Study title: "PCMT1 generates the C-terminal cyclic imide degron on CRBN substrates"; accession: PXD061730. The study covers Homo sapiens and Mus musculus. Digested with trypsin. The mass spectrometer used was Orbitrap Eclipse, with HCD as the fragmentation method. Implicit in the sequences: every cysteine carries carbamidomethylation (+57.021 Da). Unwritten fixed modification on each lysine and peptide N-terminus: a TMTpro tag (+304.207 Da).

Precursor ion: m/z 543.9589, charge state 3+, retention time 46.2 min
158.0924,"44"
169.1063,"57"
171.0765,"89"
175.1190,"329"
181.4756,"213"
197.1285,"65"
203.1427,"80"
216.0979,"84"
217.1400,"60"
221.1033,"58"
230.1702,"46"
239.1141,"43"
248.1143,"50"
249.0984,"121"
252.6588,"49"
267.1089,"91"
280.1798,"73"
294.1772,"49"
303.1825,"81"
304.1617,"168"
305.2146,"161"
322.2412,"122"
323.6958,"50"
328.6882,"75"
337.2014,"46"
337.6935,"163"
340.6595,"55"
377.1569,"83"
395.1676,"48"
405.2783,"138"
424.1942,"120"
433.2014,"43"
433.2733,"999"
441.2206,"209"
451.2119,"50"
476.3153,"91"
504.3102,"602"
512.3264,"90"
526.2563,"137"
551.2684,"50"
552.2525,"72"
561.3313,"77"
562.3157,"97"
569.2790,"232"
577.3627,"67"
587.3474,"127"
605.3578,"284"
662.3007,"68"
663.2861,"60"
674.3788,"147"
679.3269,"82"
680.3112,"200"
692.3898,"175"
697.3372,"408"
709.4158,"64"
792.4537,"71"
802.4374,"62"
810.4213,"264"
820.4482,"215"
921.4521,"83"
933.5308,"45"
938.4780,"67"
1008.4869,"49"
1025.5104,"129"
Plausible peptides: {"QATSQIQQHER": "99%"}
PTMs: only the fixed ones
Calculated monoisotopic mass: 1628.8555 Da
Mass error: -0.4 ppm
Matched intensity: 75%
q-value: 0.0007
Residues whose order the peaks leave open: none
Fragment annotation:
y1-NH3+	158.0924
y1+	175.1190
internal SQ	216.0979
internal HE-CO	239.1141
internal HE-H2O	249.0984
internal HE	267.1089
y2+	304.1617
whole tag	305.2146
y5-NH3++	340.6595
internal QHE-H2O	377.1569
internal QHE	395.1676
a1+	405.2783
y3-NH3+	424.1942
b1+	433.2733
y3+	441.2206
a2+	476.3153
b2+	504.3102
y4-H2O+	551.2684
y4-NH3+	552.2525
y4+	569.2790
a3+	577.3627
b3-H2O+	587.3474
b3+	605.3578
b4-H2O+	674.3788
y5-H2O+	679.3269
y5-NH3+	680.3112
b4+	692.3898
y5+	697.3372
a5+	792.4537
b5-H2O+	802.4374
y6+	810.4213
b5+	820.4482
y7-NH3+	921.4521
b6+	933.5308
y7+	938.4780
y8-NH3+	1008.4869
y8+	1025.5104